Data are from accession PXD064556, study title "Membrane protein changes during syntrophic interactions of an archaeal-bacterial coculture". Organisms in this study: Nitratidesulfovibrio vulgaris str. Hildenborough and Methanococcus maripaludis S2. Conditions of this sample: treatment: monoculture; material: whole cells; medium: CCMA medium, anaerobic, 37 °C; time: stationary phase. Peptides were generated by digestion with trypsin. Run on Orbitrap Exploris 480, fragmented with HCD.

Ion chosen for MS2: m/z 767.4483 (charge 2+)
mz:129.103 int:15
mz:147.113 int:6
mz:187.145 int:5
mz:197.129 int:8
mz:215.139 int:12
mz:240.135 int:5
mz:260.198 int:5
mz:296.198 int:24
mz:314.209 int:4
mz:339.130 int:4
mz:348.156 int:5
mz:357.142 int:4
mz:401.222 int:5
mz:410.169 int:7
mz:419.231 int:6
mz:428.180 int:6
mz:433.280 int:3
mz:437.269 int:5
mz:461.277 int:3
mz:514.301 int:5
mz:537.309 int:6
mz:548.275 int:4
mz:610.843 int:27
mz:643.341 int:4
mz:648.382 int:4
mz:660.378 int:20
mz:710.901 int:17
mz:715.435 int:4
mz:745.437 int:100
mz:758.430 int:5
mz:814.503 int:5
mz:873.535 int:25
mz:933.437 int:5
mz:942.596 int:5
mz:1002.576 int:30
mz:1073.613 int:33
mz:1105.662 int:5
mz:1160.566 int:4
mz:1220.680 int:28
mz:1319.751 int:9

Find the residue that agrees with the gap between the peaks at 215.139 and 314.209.
The spacing of 99.070 matches valine (V), whose residue mass is 99.068.

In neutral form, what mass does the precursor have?
1532.882 Da; that is (m/z − 1.00728) times 2.

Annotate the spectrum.
mz,ion
648.382,y6
745.437,y7
873.535,y8
437.269,y8++
1002.576,y9
1073.613,y10
537.309,y10++
1220.680,y11
610.843,y11++
1319.751,y12
660.378,y12++
710.901,y13++
215.139,b2
314.209,b3
461.277,b4
197.129,b2-H2O
296.198,b3-H2O
514.301,b5-H2O
643.341,b6-H2O
187.145,a2
433.280,a4
348.156,internal-FAE
401.222,internal-PGFV
419.231,internal-TVFA

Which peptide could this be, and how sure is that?
ITVFAEKPGFVIGR
Posterior probability: 99%